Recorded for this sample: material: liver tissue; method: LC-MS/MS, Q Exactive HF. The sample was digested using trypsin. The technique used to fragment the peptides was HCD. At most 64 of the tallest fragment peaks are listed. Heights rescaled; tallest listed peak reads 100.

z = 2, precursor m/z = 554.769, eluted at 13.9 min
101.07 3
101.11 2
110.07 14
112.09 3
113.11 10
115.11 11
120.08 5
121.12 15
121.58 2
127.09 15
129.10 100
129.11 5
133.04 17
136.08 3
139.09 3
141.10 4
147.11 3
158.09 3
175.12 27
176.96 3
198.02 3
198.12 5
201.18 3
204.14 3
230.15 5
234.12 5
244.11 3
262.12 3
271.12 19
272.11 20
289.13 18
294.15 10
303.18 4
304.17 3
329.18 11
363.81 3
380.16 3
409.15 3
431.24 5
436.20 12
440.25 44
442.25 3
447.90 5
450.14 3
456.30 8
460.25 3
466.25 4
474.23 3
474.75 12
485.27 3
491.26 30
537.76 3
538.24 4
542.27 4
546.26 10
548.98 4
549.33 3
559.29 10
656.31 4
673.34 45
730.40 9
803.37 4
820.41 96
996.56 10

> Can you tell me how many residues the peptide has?
It contains 8 residues.

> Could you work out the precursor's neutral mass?
1107.523 Da, which is the difference m/z − 1.00728 multiplied by 2.

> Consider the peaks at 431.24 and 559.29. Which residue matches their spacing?
Gap of 128.05 observed, consistent with residue mass 128.06 for glutamine (Q).

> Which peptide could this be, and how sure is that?
C(cam)KFNQQQR
Est. probability: 99%

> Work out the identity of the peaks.
y6 = 820.41, y5 = 673.34, y1 = 175.12, b2-17 = 272.11, b2-18 = 271.12, b2 = 289.13, a1 = 133.04, y7^2 = 474.75, b3 = 436.20, y4 = 559.29, parent-17^2 = 546.26, int FN-28 = 234.12, imm(F) = 120.08, imm(R) = 129.11, y3 = 431.24, y6-17 = 803.37, y2 = 303.18, y5-17 = 656.31, y4-17 = 542.27, y7-17^2 = 466.25, imm(R-17) = 112.09, y1-17 = 158.09, imm(Q) = 101.07, int FN = 262.12, imm(K) = 101.11

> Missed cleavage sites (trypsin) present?
The missed-cleavage count is 1, with no cut after K2.

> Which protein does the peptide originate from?
Phospholemman (FXYD1, O00168), residues 62 to 69.

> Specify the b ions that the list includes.
b2 and b3.